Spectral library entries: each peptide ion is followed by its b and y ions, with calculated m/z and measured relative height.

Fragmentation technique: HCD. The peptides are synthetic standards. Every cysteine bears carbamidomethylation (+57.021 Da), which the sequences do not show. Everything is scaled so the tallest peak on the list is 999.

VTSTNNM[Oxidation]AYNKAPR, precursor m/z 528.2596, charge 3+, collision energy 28
175.119 4 y1
201.123 179 b2
272.172 52 y2
293.177 3 y5^2
343.209 51 y3
374.709 8 y6^2
410.227 9 y7^2
471.304 16 y4
483.745 13 y8^2
540.766 50 y9^2
585.347 26 y5
597.788 126 y10^2
648.312 145 y11^2
691.828 999 y12^2
742.352 490 y13^2
748.410 22 y6
819.447 29 y7
966.483 11 y8
1080.526 8 y9
1112.468 7 b10

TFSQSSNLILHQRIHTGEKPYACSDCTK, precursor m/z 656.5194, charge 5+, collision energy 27
147.113 113 y1
248.160 46 y2
249.123 999 b2
336.155 105 b3
408.191 145 y3
523.218 39 y4
551.221 204 y9^2
610.250 62 y5
684.319 141 y17^3
730.006 377 y18^3
767.700 592 y19^3
770.281 100 y6
805.395 349 y20^3
841.318 111 y7
843.090 130 y21^3
881.104 88 y22^3
910.115 151 y23^3
939.125 683 y24^3
1004.381 59 y8
1101.434 128 y9

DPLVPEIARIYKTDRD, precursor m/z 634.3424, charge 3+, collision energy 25
134.045 6 y1
213.087 29 b2
290.146 8 y2
326.171 273 b3
425.239 157 b4
496.282 2 b9^2
506.221 3 y4
533.786 2 y8^2
569.304 5 y9^2
625.846 14 y10^2
690.367 7 y11^2
738.894 999 y12^2
788.428 119 y13^2
844.970 56 y14^2
910.463 2 y7

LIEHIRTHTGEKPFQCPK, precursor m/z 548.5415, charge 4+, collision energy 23
147.113 35 y1
227.175 126 b2
244.166 18 y2
356.218 25 b3
388.692 117 y6^2
472.597 41 b12^3
493.277 38 b4
500.788 32 b8^2
529.268 88 y13^3
545.771 37 y9^2
551.312 18 b9^2
553.970 26 b14^3
566.963 99 y14^3
596.295 58 y10^2
612.649 188 y15^3
644.344 47 b11^2
650.000 65 b16^3
655.664 999 y16^3
679.323 18 y5
682.351 34 b17^3
693.358 189 y17^3
708.391 86 b12^2
776.376 55 y6

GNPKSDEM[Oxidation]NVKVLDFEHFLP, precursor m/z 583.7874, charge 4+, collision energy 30
116.071 999 y1
172.072 124 b2
229.155 38 y2
652.976 796 b17^3
658.319 54 b12^2
701.998 325 b18^3
721.026 49 y18^3
739.693 60 b19^3
772.375 68 b14^2
845.909 39 b15^2
910.430 268 b16^2
978.960 52 b17^2
989.399 37 b9

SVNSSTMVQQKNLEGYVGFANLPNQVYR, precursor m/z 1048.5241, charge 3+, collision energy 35
175.119 209 y1
187.108 170 b2
301.151 112 b3
338.182 133 y2
388.183 72 b4
388.706 41 y6^2
437.251 68 y3
475.215 16 b5
565.309 59 y4
576.262 18 b6
679.352 64 y5
776.405 999 y6
802.391 15 b15^2
806.371 32 b8
889.489 190 y7
934.430 11 b9
1003.532 323 y8
1074.569 266 y9
1190.583 13 b11
1221.637 120 y10
1278.659 557 y11
1304.626 18 b12
1377.727 142 y12
1417.710 21 b13
1540.791 24 y13
1546.753 15 b14
1597.812 84 y14
1726.855 13 y15
1839.939 15 y16

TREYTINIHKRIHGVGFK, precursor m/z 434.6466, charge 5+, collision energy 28
129.582 10 b2^2
147.113 323 y1
194.103 19 b3^2
254.150 17 y5^2
258.156 133 b2
294.181 33 y2
326.158 66 b5^2
351.203 110 y3
387.199 466 b3
393.568 117 y10^3
450.271 78 y4
457.272 80 y8^2
469.277 999 y12^3
506.972 717 y13^3
509.291 40 b12^3
521.319 236 y9^2
540.655 448 y14^3
550.262 379 b4
554.978 25 b13^3
573.985 21 b14^3
589.849 446 y10^2
595.009 26 y15^3
644.352 40 y6
646.391 134 y11^2
651.310 304 b5
703.412 349 y12^2
759.954 38 y13^2
913.537 18 y8

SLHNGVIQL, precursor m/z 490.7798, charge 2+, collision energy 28
132.102 331 y1
201.123 33 b2
260.160 192 y2
304.661 33 b6^2
338.182 93 b3
361.203 34 b7^2
373.245 20 y3
425.233 45 b8^2
452.225 69 b4
509.247 134 b5
608.315 999 b6
721.399 505 b7
849.458 244 b8

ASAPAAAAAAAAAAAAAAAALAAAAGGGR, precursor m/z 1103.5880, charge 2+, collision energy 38
175.119 182 y1
327.166 230 b4
346.183 146 y4
398.203 190 b5
417.220 278 y5
469.241 217 b6
488.258 200 y6
540.278 306 b7
559.295 315 y7
630.332 293 y8
743.416 181 y9
753.389 277 b10
814.453 269 y10
824.426 189 b11
885.490 423 y11
956.527 403 y12
1027.564 515 y13
1098.601 745 y14
1169.639 819 y15
1240.676 960 y16
1311.713 991 y17
1382.750 999 y18
1453.787 912 y19
1524.824 746 y20
1595.861 651 y21
1666.898 267 y22
1737.935 222 y23

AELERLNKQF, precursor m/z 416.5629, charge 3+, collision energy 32
166.086 599 y1
201.087 999 b2
294.145 254 y2
403.238 160 y6^2
422.240 79 y3
467.759 261 y7^2
524.301 779 y8^2
536.283 55 y4
588.822 186 y9^2
805.468 99 y6
934.510 145 y7
954.537 61 b8